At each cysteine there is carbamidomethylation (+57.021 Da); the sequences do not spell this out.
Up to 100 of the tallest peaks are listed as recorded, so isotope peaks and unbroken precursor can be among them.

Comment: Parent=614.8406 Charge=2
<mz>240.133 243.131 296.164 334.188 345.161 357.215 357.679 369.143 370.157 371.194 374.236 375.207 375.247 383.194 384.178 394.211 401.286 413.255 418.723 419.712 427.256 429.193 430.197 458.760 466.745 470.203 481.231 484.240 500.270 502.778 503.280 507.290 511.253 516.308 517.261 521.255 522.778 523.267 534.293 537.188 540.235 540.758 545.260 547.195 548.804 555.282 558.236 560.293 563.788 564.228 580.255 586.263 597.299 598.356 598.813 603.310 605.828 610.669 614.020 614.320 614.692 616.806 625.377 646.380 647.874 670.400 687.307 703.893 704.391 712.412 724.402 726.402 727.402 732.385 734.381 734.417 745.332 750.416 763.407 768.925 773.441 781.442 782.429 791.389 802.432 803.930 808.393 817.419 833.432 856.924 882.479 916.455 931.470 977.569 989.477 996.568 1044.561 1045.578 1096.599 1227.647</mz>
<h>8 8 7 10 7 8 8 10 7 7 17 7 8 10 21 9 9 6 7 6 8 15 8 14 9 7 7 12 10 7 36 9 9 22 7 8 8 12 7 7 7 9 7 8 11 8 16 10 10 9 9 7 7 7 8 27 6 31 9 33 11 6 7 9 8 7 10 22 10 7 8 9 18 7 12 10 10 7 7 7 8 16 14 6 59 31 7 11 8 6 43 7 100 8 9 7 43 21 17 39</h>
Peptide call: ALIEADIEVQK
Probability: 98%
Lower-ranked matches: n/a
PTMs: none
Molecular formula: C54H93N13O19
Theoretical neutral mass: 1227.6711 Da
Mass error: -3.6 ppm
Measured neutral mass: 1227.667 Da
Order taken from the database: A1-L2, A5-I7, V9-K11
Ions assigned: [(357.215, "y3-NH3"), (374.236, "y3"), (427.256, "b4"), (503.280, "y4"), (522.778, "y9++"), (598.356, "y5-H2O"), (605.828, "precursor-H2O++"), (726.402, "b7"), (802.432, "y7"), (931.470, "y8"), (1044.561, "y9")]

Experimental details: Taxonomy: Flavobacterium johnsoniae. Sample details: medium: CYE medium. Digestion enzyme: trypsin. Instrument = timsTOF Pro.